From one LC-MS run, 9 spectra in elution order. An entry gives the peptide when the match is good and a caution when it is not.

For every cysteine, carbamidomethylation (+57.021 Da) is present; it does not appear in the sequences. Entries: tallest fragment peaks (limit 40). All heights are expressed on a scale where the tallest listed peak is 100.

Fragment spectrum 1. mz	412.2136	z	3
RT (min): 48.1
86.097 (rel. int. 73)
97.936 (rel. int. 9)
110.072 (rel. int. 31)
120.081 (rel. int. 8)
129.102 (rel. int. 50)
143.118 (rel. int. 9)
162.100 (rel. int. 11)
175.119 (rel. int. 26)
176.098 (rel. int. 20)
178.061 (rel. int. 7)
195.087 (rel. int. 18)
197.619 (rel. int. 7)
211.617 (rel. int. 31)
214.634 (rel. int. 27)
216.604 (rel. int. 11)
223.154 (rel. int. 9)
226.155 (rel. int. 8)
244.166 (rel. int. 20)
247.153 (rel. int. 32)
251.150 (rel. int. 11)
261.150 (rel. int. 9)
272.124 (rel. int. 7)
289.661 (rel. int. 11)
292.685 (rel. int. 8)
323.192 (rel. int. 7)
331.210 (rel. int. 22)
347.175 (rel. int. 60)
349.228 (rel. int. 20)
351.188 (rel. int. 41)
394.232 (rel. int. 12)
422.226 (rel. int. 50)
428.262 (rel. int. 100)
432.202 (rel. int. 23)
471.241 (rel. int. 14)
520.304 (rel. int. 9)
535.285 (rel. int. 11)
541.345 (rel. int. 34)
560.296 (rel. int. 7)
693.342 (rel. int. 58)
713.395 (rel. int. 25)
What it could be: none found

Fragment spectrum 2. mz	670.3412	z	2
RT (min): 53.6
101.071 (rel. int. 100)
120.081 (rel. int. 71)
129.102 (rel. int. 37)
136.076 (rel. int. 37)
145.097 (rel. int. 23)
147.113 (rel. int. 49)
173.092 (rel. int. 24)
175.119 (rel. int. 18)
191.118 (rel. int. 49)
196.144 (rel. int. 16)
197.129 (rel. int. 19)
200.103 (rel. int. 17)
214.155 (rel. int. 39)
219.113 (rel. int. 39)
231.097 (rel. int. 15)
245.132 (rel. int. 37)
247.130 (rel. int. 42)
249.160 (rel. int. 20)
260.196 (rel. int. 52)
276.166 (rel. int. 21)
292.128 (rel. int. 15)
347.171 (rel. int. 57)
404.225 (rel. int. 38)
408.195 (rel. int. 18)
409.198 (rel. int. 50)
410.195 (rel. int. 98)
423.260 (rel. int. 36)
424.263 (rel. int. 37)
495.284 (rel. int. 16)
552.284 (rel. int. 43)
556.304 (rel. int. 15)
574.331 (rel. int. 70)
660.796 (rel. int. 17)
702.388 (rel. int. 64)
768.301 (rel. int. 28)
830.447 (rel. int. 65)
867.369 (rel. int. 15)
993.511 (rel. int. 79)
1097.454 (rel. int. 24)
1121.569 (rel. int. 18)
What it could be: {"FAQYQQGIQTR": "99%"}
Mods: none
Calculated mass: 1338.6680 Da
Bond coverage: 8 of 10
Ions assigned:
101.071 (rel. int. 100) = imm(Q)
120.081 (rel. int. 71) = imm(F)
129.102 (rel. int. 37) = n/a
136.076 (rel. int. 37) = imm(Y)
145.097 (rel. int. 23) = n/a
147.113 (rel. int. 49) = n/a
173.092 (rel. int. 24) = n/a
175.119 (rel. int. 18) = y1
191.118 (rel. int. 49) = a2
196.144 (rel. int. 16) = n/a
197.129 (rel. int. 19) = n/a
200.103 (rel. int. 17) = internal-AQ
214.155 (rel. int. 39) = n/a
219.113 (rel. int. 39) = b2
231.097 (rel. int. 15) = n/a
245.132 (rel. int. 37) = n/a
247.130 (rel. int. 42) = n/a
249.160 (rel. int. 20) = n/a
260.196 (rel. int. 52) = n/a
276.166 (rel. int. 21) = y2
292.128 (rel. int. 15) = internal-QY
347.171 (rel. int. 57) = b3
404.225 (rel. int. 38) = y3
408.195 (rel. int. 18) = n/a
409.198 (rel. int. 50) = n/a
410.195 (rel. int. 98) = n/a
423.260 (rel. int. 36) = n/a
424.263 (rel. int. 37) = n/a
495.284 (rel. int. 16) = n/a
552.284 (rel. int. 43) = y9-H2O++
556.304 (rel. int. 15) = n/a
574.331 (rel. int. 70) = y5
660.796 (rel. int. 17) = n/a
702.388 (rel. int. 64) = y6
768.301 (rel. int. 28) = n/a
830.447 (rel. int. 65) = y7
867.369 (rel. int. 15) = n/a
993.511 (rel. int. 79) = y8
1097.454 (rel. int. 24) = n/a
1121.569 (rel. int. 18) = y9

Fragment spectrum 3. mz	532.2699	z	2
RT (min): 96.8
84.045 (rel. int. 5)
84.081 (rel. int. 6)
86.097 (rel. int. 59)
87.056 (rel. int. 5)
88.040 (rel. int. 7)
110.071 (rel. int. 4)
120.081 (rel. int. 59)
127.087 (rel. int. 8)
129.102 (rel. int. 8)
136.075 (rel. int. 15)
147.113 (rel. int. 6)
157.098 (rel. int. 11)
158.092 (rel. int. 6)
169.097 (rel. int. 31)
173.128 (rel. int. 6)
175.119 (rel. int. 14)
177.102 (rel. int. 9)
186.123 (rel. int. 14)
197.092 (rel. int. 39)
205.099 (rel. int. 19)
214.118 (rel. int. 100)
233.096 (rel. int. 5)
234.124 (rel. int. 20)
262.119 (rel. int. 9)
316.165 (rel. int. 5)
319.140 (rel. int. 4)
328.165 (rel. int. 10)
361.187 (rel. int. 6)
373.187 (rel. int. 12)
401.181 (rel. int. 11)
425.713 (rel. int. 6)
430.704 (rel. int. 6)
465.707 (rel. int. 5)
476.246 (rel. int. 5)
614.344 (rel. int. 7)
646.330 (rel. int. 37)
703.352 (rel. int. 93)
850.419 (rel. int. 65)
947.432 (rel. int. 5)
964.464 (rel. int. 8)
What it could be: {"VNFGIN[Ammonia-loss]GFGR": "70%"}
Ions assigned:
84.045 (rel. int. 5) = n/a
84.081 (rel. int. 6) = n/a
86.097 (rel. int. 59) = imm(L/I)
87.056 (rel. int. 5) = imm(N)
88.040 (rel. int. 7) = n/a
110.071 (rel. int. 4) = n/a
120.081 (rel. int. 59) = imm(F)
127.087 (rel. int. 8) = n/a
129.102 (rel. int. 8) = n/a
136.075 (rel. int. 15) = n/a
147.113 (rel. int. 6) = n/a
157.098 (rel. int. 11) = n/a
158.092 (rel. int. 6) = y1-NH3
169.097 (rel. int. 31) = n/a
173.128 (rel. int. 6) = n/a
175.119 (rel. int. 14) = y1
177.102 (rel. int. 9) = internal-FG-CO
186.123 (rel. int. 14) = a2
197.092 (rel. int. 39) = b2-NH3
205.099 (rel. int. 19) = internal-FG
214.118 (rel. int. 100) = b2
233.096 (rel. int. 5) = n/a
234.124 (rel. int. 20) = internal-NF-CO
262.119 (rel. int. 9) = internal-NF
316.165 (rel. int. 5) = n/a
319.140 (rel. int. 4) = internal-NFG
328.165 (rel. int. 10) = n/a
361.187 (rel. int. 6) = b3
373.187 (rel. int. 12) = n/a
401.181 (rel. int. 11) = b4-NH3
425.713 (rel. int. 6) = y8++
430.704 (rel. int. 6) = n/a
465.707 (rel. int. 5) = n/a
476.246 (rel. int. 5) = n/a
614.344 (rel. int. 7) = n/a
646.330 (rel. int. 37) = y6
703.352 (rel. int. 93) = y7
850.419 (rel. int. 65) = y8
947.432 (rel. int. 5) = y9-NH3
964.464 (rel. int. 8) = y9

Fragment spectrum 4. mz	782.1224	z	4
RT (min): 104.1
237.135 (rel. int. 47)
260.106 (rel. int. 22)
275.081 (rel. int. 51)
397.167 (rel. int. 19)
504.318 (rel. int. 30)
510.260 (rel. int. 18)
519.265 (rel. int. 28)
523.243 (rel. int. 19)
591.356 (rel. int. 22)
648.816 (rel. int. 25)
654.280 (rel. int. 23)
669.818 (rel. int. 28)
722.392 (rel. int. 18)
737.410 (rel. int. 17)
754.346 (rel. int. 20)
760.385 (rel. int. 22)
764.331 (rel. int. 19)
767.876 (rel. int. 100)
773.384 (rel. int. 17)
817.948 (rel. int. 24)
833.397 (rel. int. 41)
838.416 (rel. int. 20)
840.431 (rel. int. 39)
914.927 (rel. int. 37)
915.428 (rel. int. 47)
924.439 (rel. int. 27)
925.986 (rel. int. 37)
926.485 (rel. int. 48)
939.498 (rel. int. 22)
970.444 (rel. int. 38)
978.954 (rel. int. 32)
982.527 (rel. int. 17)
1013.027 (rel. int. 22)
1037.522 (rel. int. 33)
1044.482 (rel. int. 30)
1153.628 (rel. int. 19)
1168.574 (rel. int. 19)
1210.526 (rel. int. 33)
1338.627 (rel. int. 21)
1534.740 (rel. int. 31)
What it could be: {"VHTKAEEELMQYMPVKDEEDMSPFLK as its M+1 isotope": "90%"}
Mods: none
Calculated mass: 3123.4603 Da
Bond coverage: 12 of 25
Ions assigned:
237.135 (rel. int. 47) = b2
260.106 (rel. int. 22) = internal-MQ
275.081 (rel. int. 51) = n/a
397.167 (rel. int. 19) = n/a
504.318 (rel. int. 30) = y4
510.260 (rel. int. 18) = b9-H2O++
519.265 (rel. int. 28) = b9++
523.243 (rel. int. 19) = n/a
591.356 (rel. int. 22) = y5
648.816 (rel. int. 25) = b11++
654.280 (rel. int. 23) = n/a
669.818 (rel. int. 28) = y11++
722.392 (rel. int. 18) = y6
737.410 (rel. int. 17) = n/a
754.346 (rel. int. 20) = n/a
760.385 (rel. int. 22) = n/a
764.331 (rel. int. 19) = n/a
767.876 (rel. int. 100) = y13++
773.384 (rel. int. 17) = n/a
817.948 (rel. int. 24) = n/a
833.397 (rel. int. 41) = y14++
838.416 (rel. int. 20) = n/a
840.431 (rel. int. 39) = n/a
914.927 (rel. int. 37) = y15++
915.428 (rel. int. 47) = y15++ 13C
924.439 (rel. int. 27) = b8
925.986 (rel. int. 37) = n/a
926.485 (rel. int. 48) = n/a
939.498 (rel. int. 22) = n/a
970.444 (rel. int. 38) = y16-NH3++
978.954 (rel. int. 32) = y16++
982.527 (rel. int. 17) = n/a
1013.027 (rel. int. 22) = n/a
1037.522 (rel. int. 33) = b9
1044.482 (rel. int. 30) = y17++
1153.628 (rel. int. 19) = n/a
1168.574 (rel. int. 19) = b10
1210.526 (rel. int. 33) = y10
1338.627 (rel. int. 21) = y11
1534.740 (rel. int. 31) = y13

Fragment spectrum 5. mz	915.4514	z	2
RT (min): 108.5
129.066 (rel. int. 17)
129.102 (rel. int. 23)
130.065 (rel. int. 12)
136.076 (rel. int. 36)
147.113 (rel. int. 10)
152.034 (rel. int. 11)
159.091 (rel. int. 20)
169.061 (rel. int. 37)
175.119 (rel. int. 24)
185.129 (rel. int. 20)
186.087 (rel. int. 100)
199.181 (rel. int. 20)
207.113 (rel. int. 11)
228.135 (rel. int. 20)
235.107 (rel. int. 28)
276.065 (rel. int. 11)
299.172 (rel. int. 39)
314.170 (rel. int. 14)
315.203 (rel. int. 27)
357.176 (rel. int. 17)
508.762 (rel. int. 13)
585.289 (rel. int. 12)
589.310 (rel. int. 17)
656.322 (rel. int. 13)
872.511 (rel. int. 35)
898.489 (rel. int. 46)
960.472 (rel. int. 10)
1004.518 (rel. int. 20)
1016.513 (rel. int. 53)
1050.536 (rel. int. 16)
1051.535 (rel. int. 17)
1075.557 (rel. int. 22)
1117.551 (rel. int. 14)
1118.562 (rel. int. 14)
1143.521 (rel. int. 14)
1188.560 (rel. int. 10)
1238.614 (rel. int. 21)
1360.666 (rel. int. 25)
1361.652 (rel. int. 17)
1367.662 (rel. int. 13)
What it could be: {"YAVQEYACTAVDVLAR as its M+1 isotope": "90%"}
Mods: only the fixed ones
Calculated mass: 1827.8825 Da
Bond coverage: 6 of 15
Ions assigned:
129.066 (rel. int. 17) = n/a
129.102 (rel. int. 23) = n/a
130.065 (rel. int. 12) = n/a
136.076 (rel. int. 36) = imm(Y)
147.113 (rel. int. 10) = n/a
152.034 (rel. int. 11) = n/a
159.091 (rel. int. 20) = n/a
169.061 (rel. int. 37) = n/a
175.119 (rel. int. 24) = y1
185.129 (rel. int. 20) = n/a
186.087 (rel. int. 100) = n/a
199.181 (rel. int. 20) = n/a
207.113 (rel. int. 11) = a2
228.135 (rel. int. 20) = n/a
235.107 (rel. int. 28) = b2
276.065 (rel. int. 11) = n/a
299.172 (rel. int. 39) = n/a
314.170 (rel. int. 14) = n/a
315.203 (rel. int. 27) = n/a
357.176 (rel. int. 17) = n/a
508.762 (rel. int. 13) = n/a
585.289 (rel. int. 12) = n/a
589.310 (rel. int. 17) = n/a
656.322 (rel. int. 13) = n/a
872.511 (rel. int. 35) = n/a
898.489 (rel. int. 46) = n/a
960.472 (rel. int. 10) = n/a
1004.518 (rel. int. 20) = y9
1016.513 (rel. int. 53) = n/a
1050.536 (rel. int. 16) = n/a
1051.535 (rel. int. 17) = n/a
1075.557 (rel. int. 22) = y10
1117.551 (rel. int. 14) = n/a
1118.562 (rel. int. 14) = n/a
1143.521 (rel. int. 14) = n/a
1188.560 (rel. int. 10) = n/a
1238.614 (rel. int. 21) = y11
1360.666 (rel. int. 25) = n/a
1361.652 (rel. int. 17) = n/a
1367.662 (rel. int. 13) = y12

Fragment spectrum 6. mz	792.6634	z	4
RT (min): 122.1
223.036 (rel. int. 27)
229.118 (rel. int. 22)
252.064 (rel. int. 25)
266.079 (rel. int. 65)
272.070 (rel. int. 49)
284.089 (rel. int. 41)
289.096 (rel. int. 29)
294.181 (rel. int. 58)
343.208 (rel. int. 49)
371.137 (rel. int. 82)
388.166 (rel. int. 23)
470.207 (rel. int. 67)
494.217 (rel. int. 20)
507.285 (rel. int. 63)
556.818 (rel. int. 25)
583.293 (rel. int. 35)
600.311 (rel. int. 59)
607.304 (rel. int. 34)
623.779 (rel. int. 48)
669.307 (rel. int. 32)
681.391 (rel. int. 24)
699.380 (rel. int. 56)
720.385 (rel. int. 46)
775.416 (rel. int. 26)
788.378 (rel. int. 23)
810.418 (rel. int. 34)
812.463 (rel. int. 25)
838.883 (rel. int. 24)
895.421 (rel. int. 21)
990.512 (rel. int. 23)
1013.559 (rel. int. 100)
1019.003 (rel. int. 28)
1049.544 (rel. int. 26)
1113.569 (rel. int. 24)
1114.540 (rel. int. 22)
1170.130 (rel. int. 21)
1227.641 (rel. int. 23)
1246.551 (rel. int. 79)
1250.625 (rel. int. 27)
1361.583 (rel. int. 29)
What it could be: {"QCVVLVELEDLNGKENVDVPCHVLIKF as its M+1 isotope": "80%", "QCVVLVELEDLN[Deamidated]GKENVDVPCHVLIKF": "5%"}
Deamidation and a 13C precursor both add about 1 Da.
Ions assigned (best match):
223.036 (rel. int. 27) = n/a
229.118 (rel. int. 22) = internal-VE
252.064 (rel. int. 25) = n/a
266.079 (rel. int. 65) = n/a
272.070 (rel. int. 49) = b2-NH3
284.089 (rel. int. 41) = n/a
289.096 (rel. int. 29) = b2
294.181 (rel. int. 58) = y2
343.208 (rel. int. 49) = n/a
371.137 (rel. int. 82) = b3-NH3
388.166 (rel. int. 23) = b3
470.207 (rel. int. 67) = b4-NH3
494.217 (rel. int. 20) = internal-VPCH
507.285 (rel. int. 63) = y8++
556.818 (rel. int. 25) = y9++
583.293 (rel. int. 35) = b5-NH3
600.311 (rel. int. 59) = b5
607.304 (rel. int. 34) = internal-PCHVL
623.779 (rel. int. 48) = n/a
669.307 (rel. int. 32) = n/a
681.391 (rel. int. 24) = n/a
699.380 (rel. int. 56) = b6
720.385 (rel. int. 46) = y25++++
775.416 (rel. int. 26) = n/a
788.378 (rel. int. 23) = n/a
810.418 (rel. int. 34) = b7-H2O
812.463 (rel. int. 25) = n/a
838.883 (rel. int. 24) = n/a
895.421 (rel. int. 21) = n/a
990.512 (rel. int. 23) = n/a
1013.559 (rel. int. 100) = y8
1019.003 (rel. int. 28) = b18-H2O++
1049.544 (rel. int. 26) = n/a
1113.569 (rel. int. 24) = y19++
1114.540 (rel. int. 22) = n/a
1170.130 (rel. int. 21) = y20++
1227.641 (rel. int. 23) = y10
1246.551 (rel. int. 79) = n/a
1250.625 (rel. int. 27) = n/a
1361.583 (rel. int. 29) = n/a

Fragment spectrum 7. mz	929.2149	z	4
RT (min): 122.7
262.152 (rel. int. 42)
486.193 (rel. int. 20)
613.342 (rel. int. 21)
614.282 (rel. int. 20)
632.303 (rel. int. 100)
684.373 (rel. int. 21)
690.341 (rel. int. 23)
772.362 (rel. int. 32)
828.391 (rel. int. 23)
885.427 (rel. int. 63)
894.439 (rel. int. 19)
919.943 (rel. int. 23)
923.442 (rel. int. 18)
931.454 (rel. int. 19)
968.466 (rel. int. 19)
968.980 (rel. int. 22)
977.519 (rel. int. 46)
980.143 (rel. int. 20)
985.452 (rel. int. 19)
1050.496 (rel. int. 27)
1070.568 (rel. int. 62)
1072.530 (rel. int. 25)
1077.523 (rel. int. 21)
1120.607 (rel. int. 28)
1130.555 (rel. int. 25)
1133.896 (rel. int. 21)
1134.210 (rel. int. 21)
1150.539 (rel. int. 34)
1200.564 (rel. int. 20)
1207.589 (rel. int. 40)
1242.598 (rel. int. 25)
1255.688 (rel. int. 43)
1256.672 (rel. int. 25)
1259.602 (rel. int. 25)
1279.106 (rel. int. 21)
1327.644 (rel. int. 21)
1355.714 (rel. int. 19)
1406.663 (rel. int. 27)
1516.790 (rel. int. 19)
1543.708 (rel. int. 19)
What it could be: {"LAQGEYIAPEKIEAVYMQCPLVHQVFVYGDSR as its M+3 isotope": "55%"}
Ions assigned:
262.152 (rel. int. 42) = y2
486.193 (rel. int. 20) = n/a
613.342 (rel. int. 21) = n/a
614.282 (rel. int. 20) = n/a
632.303 (rel. int. 100) = n/a
684.373 (rel. int. 21) = n/a
690.341 (rel. int. 23) = n/a
772.362 (rel. int. 32) = n/a
828.391 (rel. int. 23) = n/a
885.427 (rel. int. 63) = n/a
894.439 (rel. int. 19) = y15-NH3++
919.943 (rel. int. 23) = n/a
923.442 (rel. int. 18) = n/a
931.454 (rel. int. 19) = n/a
968.466 (rel. int. 19) = y16++
968.980 (rel. int. 22) = n/a
977.519 (rel. int. 46) = n/a
980.143 (rel. int. 20) = n/a
985.452 (rel. int. 19) = n/a
1050.496 (rel. int. 27) = n/a
1070.568 (rel. int. 62) = n/a
1072.530 (rel. int. 25) = b10
1077.523 (rel. int. 21) = n/a
1120.607 (rel. int. 28) = n/a
1130.555 (rel. int. 25) = n/a
1133.896 (rel. int. 21) = n/a
1134.210 (rel. int. 21) = n/a
1150.539 (rel. int. 34) = n/a
1200.564 (rel. int. 20) = n/a
1207.589 (rel. int. 40) = y10
1242.598 (rel. int. 25) = n/a
1255.688 (rel. int. 43) = n/a
1256.672 (rel. int. 25) = n/a
1259.602 (rel. int. 25) = n/a
1279.106 (rel. int. 21) = n/a
1327.644 (rel. int. 21) = n/a
1355.714 (rel. int. 19) = n/a
1406.663 (rel. int. 27) = n/a
1516.790 (rel. int. 19) = y13
1543.708 (rel. int. 19) = n/a

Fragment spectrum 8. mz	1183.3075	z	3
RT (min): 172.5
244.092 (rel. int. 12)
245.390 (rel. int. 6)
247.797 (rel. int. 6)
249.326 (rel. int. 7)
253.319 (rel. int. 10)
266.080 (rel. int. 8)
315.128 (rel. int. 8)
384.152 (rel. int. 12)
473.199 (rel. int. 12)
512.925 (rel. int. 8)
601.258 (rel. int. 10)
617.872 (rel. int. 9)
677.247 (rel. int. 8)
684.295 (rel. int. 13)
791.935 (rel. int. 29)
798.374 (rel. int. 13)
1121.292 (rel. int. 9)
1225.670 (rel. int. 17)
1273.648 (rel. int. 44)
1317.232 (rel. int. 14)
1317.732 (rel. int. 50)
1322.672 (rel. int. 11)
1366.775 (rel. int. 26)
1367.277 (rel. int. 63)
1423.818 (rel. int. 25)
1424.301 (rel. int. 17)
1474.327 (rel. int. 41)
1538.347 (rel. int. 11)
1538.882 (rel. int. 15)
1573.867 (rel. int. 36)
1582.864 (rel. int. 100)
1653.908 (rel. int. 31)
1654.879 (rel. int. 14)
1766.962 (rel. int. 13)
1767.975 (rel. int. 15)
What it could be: {"GADASAQTLVN[Deamidated]ALQVLEVLAPVIPDKLQEMAVSR": "45%", "GADASAQTLVNALQ[Deamidated]VLEVLAPVIPDKLQEMAVSR": "25%"}
Too few site-determining ions to place the modification firmly.
Ions assigned (best match):
244.092 (rel. int. 12) = b3
245.390 (rel. int. 6) = n/a
247.797 (rel. int. 6) = n/a
249.326 (rel. int. 7) = n/a
253.319 (rel. int. 10) = n/a
266.080 (rel. int. 8) = n/a
315.128 (rel. int. 8) = b4
384.152 (rel. int. 12) = b5-H2O
473.199 (rel. int. 12) = b6
512.925 (rel. int. 8) = n/a
601.258 (rel. int. 10) = b7
617.872 (rel. int. 9) = n/a
677.247 (rel. int. 8) = n/a
684.295 (rel. int. 13) = b8-H2O
791.935 (rel. int. 29) = y14++
798.374 (rel. int. 13) = b9-NH3
1121.292 (rel. int. 9) = n/a
1225.670 (rel. int. 17) = n/a
1273.648 (rel. int. 44) = y11
1317.232 (rel. int. 14) = n/a
1317.732 (rel. int. 50) = y24++
1322.672 (rel. int. 11) = n/a
1366.775 (rel. int. 26) = n/a
1367.277 (rel. int. 63) = y25++
1423.818 (rel. int. 25) = y26++
1424.301 (rel. int. 17) = n/a
1474.327 (rel. int. 41) = y27++
1538.347 (rel. int. 11) = y28++
1538.882 (rel. int. 15) = n/a
1573.867 (rel. int. 36) = y29++
1582.864 (rel. int. 100) = y14
1653.908 (rel. int. 31) = y15
1654.879 (rel. int. 14) = n/a
1766.962 (rel. int. 13) = y16
1767.975 (rel. int. 15) = y16 13C

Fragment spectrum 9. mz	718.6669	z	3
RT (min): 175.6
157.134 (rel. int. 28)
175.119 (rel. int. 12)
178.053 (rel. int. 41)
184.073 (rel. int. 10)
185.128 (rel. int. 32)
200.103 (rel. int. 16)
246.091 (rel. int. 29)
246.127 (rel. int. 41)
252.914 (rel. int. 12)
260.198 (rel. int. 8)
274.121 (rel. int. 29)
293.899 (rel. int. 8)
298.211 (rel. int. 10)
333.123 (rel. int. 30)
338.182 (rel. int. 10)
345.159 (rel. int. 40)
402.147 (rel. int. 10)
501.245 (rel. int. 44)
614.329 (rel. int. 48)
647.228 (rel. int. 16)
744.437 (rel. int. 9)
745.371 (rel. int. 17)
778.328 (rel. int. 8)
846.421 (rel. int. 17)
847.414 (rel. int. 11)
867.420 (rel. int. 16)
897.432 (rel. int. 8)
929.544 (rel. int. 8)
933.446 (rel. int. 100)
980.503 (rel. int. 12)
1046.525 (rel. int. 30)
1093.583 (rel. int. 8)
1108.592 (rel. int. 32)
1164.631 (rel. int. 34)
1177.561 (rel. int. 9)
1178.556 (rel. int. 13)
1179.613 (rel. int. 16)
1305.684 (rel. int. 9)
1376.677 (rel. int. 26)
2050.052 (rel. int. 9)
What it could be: {"[Carbamyl]-AMSCTAIAQMLSTMLYYR": "85%"}
Mods: carbamylation on the N-terminus
Calculated mass: 2152.9778 Da
Bond coverage: 12 of 17
Ions assigned:
157.134 (rel. int. 28) = internal-AI-CO
175.119 (rel. int. 12) = y1
178.053 (rel. int. 41) = n/a
184.073 (rel. int. 10) = n/a
185.128 (rel. int. 32) = internal-AI
200.103 (rel. int. 16) = internal-AQ
246.091 (rel. int. 29) = b2
246.127 (rel. int. 41) = n/a
252.914 (rel. int. 12) = n/a
260.198 (rel. int. 8) = n/a
274.121 (rel. int. 29) = n/a
293.899 (rel. int. 8) = n/a
298.211 (rel. int. 10) = n/a
333.123 (rel. int. 30) = b3
338.182 (rel. int. 10) = y2
345.159 (rel. int. 40) = n/a
402.147 (rel. int. 10) = n/a
501.245 (rel. int. 44) = y3
614.329 (rel. int. 48) = y4
647.228 (rel. int. 16) = b6-H2O
744.437 (rel. int. 9) = n/a
745.371 (rel. int. 17) = y5
778.328 (rel. int. 8) = b7
846.421 (rel. int. 17) = y6
847.414 (rel. int. 11) = n/a
867.420 (rel. int. 16) = n/a
897.432 (rel. int. 8) = n/a
929.544 (rel. int. 8) = n/a
933.446 (rel. int. 100) = y7
980.503 (rel. int. 12) = n/a
1046.525 (rel. int. 30) = y8
1093.583 (rel. int. 8) = n/a
1108.592 (rel. int. 32) = n/a
1164.631 (rel. int. 34) = n/a
1177.561 (rel. int. 9) = y9
1178.556 (rel. int. 13) = y9 13C
1179.613 (rel. int. 16) = n/a
1305.684 (rel. int. 9) = n/a
1376.677 (rel. int. 26) = y11
2050.052 (rel. int. 9) = n/a

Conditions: Organism of origin: Nematostella vectensis. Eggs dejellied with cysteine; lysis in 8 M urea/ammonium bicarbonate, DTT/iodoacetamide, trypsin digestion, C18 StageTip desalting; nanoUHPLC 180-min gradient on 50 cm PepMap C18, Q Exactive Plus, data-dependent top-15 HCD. enzyme=trypsin. Fragmented by HCD.